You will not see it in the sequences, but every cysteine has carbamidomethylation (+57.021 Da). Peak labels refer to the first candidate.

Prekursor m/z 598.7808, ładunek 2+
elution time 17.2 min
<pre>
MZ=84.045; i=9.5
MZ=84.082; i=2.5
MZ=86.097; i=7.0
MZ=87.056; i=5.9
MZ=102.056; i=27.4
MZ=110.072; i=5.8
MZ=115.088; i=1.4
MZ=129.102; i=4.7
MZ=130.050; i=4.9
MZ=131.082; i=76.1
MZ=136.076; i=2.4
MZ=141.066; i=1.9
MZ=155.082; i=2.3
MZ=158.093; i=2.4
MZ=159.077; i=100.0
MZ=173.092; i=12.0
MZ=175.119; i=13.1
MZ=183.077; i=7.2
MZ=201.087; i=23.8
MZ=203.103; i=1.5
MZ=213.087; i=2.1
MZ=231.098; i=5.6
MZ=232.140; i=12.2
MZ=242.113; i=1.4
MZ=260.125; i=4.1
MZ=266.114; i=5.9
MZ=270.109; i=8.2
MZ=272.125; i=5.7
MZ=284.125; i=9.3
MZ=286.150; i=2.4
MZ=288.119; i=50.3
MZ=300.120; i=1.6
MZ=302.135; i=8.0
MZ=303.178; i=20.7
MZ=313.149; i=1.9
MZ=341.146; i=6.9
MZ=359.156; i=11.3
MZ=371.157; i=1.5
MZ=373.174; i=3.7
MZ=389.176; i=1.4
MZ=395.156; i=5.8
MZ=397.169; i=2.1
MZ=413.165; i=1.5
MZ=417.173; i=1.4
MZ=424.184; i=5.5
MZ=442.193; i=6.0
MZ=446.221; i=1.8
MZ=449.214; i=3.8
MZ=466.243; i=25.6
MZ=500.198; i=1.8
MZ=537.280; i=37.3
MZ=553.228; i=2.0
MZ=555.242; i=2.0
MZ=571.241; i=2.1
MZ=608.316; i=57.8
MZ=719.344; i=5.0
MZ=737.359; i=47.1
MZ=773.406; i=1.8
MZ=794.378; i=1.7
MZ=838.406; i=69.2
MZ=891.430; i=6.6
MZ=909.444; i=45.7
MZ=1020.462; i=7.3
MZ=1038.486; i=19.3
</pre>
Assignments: y_1+ +R = 175.119, y_2+ +G = 232.140, y_3+ +A = 303.178, y_4+ +Y = 466.243, y_5+ +A = 537.280, y_6+ +A = 608.316, y_7+ +E = 737.359, y_8+ +T = 838.406, y_9+ +A = 909.444, y_10+ +E = 1038.486, b_2+ +SA = 159.077, b_3+ +E = 288.119, b_4+ +A = 359.156, y_1-NH3+ = 158.093, y_3-NH3+ = 286.150, y_4-NH3+ = 449.214, y_7-H2O+ = 719.344, y_9-H2O+ = 891.430, y_9-H2O++ = 446.221, b_2-H2O+ = 141.066, b_3-H2O+ = 270.109, b_4-H2O+ = 341.146, b_5-H2O+ = 442.193, b_6-H2O+ = 571.241, a_2+ = 131.082, a_3+ = 260.125, int(AT-H2O) = 155.082, int(AT) = 173.092, int(AE-H2O) = 183.077, int(AE) = 201.087, int(TE-CO) = 203.103, int(TE-H2O) = 213.087, int(TE) = 231.098, int(AEA) = 272.125, int(EAT-H2O) = 284.125, int(EAT) = 302.135, int(AEAT) = 373.174, imm. E-H2O = 84.045, imm. E = 102.056, imm. Y = 136.076
Match: SAEATEAAYAGR
Match confidence: firm
Formula: C49H77N15O20
Calculated monoisotopic mass: 1195.5469 Da
Measured neutral mass: 1195.547 Da
Residues whose order the peaks leave open: S1-A2

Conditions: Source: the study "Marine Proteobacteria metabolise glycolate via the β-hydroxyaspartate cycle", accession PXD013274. In terms of species, the sample is from Paracoccus denitrificans PD1222. Sample details: strain: PD1222; material: cells; time: mid-exponential phase; extract: SDS lysate, tryptic peptides (SP3). Proteins were digested with trypsin. The mass spectrometer was Q Exactive.